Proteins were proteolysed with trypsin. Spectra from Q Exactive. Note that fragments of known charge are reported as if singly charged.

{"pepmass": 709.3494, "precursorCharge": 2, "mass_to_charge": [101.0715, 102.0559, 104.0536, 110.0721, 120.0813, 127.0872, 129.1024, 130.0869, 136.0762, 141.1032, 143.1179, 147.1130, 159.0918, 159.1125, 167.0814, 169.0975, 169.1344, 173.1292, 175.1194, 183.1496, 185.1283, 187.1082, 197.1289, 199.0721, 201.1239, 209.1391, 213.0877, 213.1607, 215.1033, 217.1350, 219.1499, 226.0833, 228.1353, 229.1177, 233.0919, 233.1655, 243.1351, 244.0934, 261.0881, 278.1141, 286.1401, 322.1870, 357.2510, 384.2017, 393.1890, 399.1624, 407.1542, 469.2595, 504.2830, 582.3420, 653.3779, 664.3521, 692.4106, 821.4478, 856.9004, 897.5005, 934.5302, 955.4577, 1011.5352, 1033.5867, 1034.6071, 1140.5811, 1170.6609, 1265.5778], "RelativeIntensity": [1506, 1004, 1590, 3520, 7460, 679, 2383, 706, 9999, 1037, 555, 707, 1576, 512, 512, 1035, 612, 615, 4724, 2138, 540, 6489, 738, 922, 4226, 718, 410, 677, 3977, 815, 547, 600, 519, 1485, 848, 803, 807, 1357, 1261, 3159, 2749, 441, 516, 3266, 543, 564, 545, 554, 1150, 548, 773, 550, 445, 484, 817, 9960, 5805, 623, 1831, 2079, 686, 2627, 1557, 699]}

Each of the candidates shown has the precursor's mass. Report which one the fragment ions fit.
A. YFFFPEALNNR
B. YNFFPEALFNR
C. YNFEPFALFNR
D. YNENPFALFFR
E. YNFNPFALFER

Candidate D. b and y ions matched in the spectrum: 1 for A, 3 for B, 3 for C, 10 for D and 3 for E.

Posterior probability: 99%
Ions assigned: imm(E) = 102.0559, imm(F) = 120.0813, imm(Y) = 136.0762, y1+ = 175.1194, b2-NH3+ = 261.0881, b2+ = 278.1141, y2+ = 322.1870, b3+ = 407.1542, y3+ = 469.2595, y4+ = 582.3420, y5+ = 653.3779, y7+ = 897.5005, y8+ = 1011.5352, y9+ = 1140.5811